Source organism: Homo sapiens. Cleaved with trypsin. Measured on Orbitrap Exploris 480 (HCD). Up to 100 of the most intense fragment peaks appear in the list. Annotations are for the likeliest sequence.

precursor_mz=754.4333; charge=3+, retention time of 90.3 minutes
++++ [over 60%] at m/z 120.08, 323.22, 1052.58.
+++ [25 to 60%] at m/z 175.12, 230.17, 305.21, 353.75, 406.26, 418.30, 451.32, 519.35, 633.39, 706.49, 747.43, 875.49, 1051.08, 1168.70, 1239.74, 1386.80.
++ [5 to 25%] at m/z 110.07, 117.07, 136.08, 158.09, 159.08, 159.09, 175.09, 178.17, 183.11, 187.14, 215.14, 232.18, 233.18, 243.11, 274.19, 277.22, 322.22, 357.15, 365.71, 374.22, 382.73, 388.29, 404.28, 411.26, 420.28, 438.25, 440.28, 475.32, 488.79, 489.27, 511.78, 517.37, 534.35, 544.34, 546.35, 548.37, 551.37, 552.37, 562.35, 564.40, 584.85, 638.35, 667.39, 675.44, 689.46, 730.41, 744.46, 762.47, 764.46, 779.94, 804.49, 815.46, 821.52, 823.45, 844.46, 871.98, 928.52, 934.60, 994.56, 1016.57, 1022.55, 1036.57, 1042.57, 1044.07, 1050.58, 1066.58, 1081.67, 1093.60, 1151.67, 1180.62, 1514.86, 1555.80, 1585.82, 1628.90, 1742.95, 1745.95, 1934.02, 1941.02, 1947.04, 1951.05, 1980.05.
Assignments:
175.12 y1
274.19 y2
706.49 y3
353.75 y3^2
821.52 y4
411.26 y4^2
934.60 y5
1081.67 y6
1168.70 y7
584.85 y7^2
1239.74 y8
1386.80 y9
1514.86 y10
1628.90 y11
1742.95 y12
871.98 y12^2
928.52 y13^2
406.26 b1
519.35 b2
633.39 b3
747.43 b4
875.49 b5
1022.55 b6
1093.60 b7
1180.62 b8
1555.80 b11
994.56 b12^2
158.09 y1-NH3
689.46 y3-NH3
804.49 y4-NH3
1151.67 y7-NH3
730.41 b4-NH3
159.08 int(AS)
243.11 int(NQ)
357.15 int(NNQ)
120.08 imm. F
305.21 intact tag
Best match: (+304.21)-TLNNQFASFIDK(+304.21)VR (almost certain)
Mods: a TMTpro tag on the N-terminus and a TMTpro tag on K12 | Elemental formula: C90[13C]14H167N23[15N]4O28 | Calculated mass: 2260.2825 Da | Intensity explained: 45% | Backbone bonds with an ion: 13 of 13 | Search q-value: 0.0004 | Protein's organism: Homo sapiens | Residues whose order the peaks leave open: none